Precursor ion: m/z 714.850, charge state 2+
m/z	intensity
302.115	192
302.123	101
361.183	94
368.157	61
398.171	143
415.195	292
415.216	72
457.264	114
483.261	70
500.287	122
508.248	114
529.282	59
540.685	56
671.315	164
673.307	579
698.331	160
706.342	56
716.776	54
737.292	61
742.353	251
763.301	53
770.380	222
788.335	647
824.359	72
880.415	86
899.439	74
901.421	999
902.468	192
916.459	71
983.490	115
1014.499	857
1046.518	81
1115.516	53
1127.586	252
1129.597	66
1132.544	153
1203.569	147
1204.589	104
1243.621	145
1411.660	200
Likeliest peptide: WDIIIDGC[+57.0215]PSPR [good]
Formula: C63H97N17O19S | Calculated mass: 1427.6867 Da | Share of listed intensity explained: 52% | Protein: Uncharacterized LOC116066419 (LOC116066419, A0A8D0CPY9) | Residues: 798-809 | Observed mass: 1427.685 Da | Residues the ladder does not order: W1-D2, G7-R12
Peak labels: 901.421 [y8]; 1014.499 [y9]; 788.335 [y7]; 673.307 [y6]; 415.195 [b3]; 1127.586 [y10]; 302.115 [b2]; 706.342 [p-NH3++]

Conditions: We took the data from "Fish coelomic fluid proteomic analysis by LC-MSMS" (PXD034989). Proteolysis was carried out with trypsin. Recorded on timsTOF Pro.